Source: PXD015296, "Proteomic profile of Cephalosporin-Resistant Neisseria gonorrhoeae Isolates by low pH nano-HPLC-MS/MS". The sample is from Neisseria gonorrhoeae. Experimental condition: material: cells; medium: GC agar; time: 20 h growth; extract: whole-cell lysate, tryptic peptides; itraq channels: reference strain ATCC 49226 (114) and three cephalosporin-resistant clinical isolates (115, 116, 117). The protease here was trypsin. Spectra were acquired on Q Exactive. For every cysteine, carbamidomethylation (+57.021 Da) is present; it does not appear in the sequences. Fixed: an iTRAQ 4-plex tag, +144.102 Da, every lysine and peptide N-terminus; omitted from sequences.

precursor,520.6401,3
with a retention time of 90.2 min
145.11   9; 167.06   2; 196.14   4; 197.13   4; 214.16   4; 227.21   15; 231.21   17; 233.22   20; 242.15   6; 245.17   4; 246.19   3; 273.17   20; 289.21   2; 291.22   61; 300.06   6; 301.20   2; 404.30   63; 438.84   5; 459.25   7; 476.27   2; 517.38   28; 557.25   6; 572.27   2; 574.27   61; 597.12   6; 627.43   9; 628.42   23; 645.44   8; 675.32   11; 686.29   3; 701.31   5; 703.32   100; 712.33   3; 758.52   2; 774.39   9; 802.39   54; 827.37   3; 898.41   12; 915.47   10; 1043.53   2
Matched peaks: 291.22 [y1], 404.30 [y2], 517.38 [y3], 645.44 [y4], 758.52 [y5], 273.17 [b1], 459.25 [b2], 574.27 [b3], 703.32 [b4], 802.39 [b5], 915.47 [b6], 1043.53 [b7], 627.43 [y4-H2O], 628.42 [y4-NH3], 557.25 [b3-NH3], 686.29 [b4-NH3], 245.17 [a1], 675.32 [a4], 774.39 [a5], 214.16 [LQ-CO internal], 242.15 [LQ internal], 145.11 [whole tag]
Call: QWDEVLQIIK
Probability: 99%
Monoisotopic mass: 1558.8963 Da
Matched intensity: 81%
Backbone bonds with an ion: 9 of 9